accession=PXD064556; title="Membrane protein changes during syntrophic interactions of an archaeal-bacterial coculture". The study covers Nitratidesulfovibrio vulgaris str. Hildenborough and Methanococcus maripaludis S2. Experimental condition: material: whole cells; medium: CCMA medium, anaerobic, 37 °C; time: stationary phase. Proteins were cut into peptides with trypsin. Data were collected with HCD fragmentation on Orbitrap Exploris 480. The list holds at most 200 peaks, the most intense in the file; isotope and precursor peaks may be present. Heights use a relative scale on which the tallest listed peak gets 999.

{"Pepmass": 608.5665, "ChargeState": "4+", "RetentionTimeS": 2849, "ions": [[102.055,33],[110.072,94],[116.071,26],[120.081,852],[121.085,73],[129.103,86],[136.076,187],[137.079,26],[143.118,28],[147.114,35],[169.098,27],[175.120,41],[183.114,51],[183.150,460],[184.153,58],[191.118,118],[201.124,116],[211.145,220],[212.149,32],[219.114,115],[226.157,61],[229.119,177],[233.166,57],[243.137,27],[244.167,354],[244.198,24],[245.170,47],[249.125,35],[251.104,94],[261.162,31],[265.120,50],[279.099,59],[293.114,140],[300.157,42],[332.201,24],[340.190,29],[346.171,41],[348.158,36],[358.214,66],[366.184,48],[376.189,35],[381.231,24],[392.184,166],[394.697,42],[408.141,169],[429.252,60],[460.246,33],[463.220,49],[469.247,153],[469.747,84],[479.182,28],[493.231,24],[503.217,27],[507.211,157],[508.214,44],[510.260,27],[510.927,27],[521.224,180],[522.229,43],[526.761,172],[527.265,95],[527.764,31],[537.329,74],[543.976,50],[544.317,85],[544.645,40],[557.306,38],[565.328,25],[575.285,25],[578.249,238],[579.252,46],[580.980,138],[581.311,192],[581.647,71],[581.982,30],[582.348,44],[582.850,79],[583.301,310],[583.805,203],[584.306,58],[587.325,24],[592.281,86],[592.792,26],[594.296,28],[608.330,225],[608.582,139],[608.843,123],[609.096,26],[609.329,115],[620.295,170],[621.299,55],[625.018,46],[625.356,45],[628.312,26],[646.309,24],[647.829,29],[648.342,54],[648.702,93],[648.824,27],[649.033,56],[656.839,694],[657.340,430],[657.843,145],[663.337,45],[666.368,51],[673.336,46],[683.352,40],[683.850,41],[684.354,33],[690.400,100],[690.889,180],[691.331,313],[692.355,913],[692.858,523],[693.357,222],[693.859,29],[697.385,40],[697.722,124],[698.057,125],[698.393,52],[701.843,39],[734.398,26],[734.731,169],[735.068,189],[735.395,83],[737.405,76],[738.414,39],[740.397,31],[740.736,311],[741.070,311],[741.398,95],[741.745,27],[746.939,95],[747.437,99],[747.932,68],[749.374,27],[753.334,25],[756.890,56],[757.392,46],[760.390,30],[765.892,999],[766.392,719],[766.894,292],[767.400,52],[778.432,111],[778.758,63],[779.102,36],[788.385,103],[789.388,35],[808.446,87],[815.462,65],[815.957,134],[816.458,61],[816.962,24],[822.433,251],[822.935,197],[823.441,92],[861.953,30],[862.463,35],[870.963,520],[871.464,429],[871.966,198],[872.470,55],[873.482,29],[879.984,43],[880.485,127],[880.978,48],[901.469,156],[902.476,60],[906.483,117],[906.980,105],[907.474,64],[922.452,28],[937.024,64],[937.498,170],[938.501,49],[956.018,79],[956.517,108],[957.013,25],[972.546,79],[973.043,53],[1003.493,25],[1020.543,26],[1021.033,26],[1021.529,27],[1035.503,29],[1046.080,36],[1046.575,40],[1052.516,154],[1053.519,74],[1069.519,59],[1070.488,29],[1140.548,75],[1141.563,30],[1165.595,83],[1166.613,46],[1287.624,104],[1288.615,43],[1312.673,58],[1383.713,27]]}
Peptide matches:
1. IDYEVAPLFAFLDEAAERHPK, probability 0.99
Chemical formula: C113H167N27O33
Theoretical neutral mass: 2430.2220 Da
Precursor error: +6.1 ppm
Matched intensity: 72%
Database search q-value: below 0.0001
Protein's organism: Nitratidesulfovibrio vulgaris
Order not shown by the fragments: I1-D2
Fragment assignments: immonium E 102.055, immonium H 110.072, immonium F 120.081, immonium F M+1 121.085, y1-H2O+ 129.103, immonium Y 136.076, immonium Y M+1 137.079, y1+ 147.114, int AP 169.098, int PL-CO 183.150, int PL-CO M+1 184.153, y3++ 191.118, a2+ 201.124, int PL 211.145, int PL M+1 212.149, int FA 219.114, y2-H2O+ 226.157, b2+ 229.119, int LF-CO 233.166, y2+ 244.167, y2+ M+1 245.170, int DY-CO 251.104, int LF 261.162, int YE-CO 265.120, int DY 279.099, int YE 293.114, int EVA 300.157, int LFA 332.201, int PLF 358.214, int FAF 366.184, int FLD 376.189, y3+ 381.231, b3+ 392.184, int DYE 408.141, int APLF 429.252, y8-H2O++ 460.246, int YEVA 463.220, y8++ 469.247, y8++ M+1 469.747, a4+ 493.231, b4-H2O+ 503.217, int DYEV 507.211, int DYEV M+1 508.214, y13+++ 510.927, b4+ 521.224, b4+ M+1 522.229, y9++ 526.761, y9++ M+1 527.265, y9++ M+2 527.764, y4+ 537.329, y15+++ 580.980, y15+++ M+1 581.311, y15+++ M+2 581.647, y15+++ M+3 581.982, y10++ 583.301, y10++ M+1 583.805, y10++ M+2 584.306, b5+ 620.295, b5+ M+1 621.299, y11-H2O++ 647.829, y11++ 656.839, y11++ M+1 657.340, y11++ M+2 657.843, a6+ 663.337, y5+ 666.368, y12-H2O++ 683.352, y12-NH3++ 683.850, y12-NH3++ M+1 684.354, b6+ 691.331, y12++ 692.355, y12++ M+1 692.858, y12++ M+2 693.357, y12++ M+3 693.859, y6+ 737.405, y6+ M+1 738.414, y13-H2O++ 756.890, y13-H2O++ M+1 757.392, a7+ 760.390, y13++ 765.892, y13++ M+1 766.392, y13++ M+2 766.894, y13++ M+3 767.400, b7+ 788.385, b7+ M+1 789.388, y7+ 808.446, y14++ 822.433, y14++ M+1 822.935, y14++ M+2 823.441, y15-H2O++ 861.953, y15++ 870.963, y15++ M+1 871.464, y15++ M+2 871.966, y15++ M+3 872.470, b8+ 901.469, b8+ M+1 902.476, y16++ 906.483, y16++ M+1 906.980, y16++ M+2 907.474, y8+ 937.498, y8+ M+1 938.501, y17++ 956.018, y17++ M+1 956.517, y17++ M+2 957.013, y18++ 1020.543, y9-NH3+ 1035.503, y9+ 1052.516, y9+ M+1 1053.519, y10+ 1165.595, y11+ 1312.673, y12+ 1383.713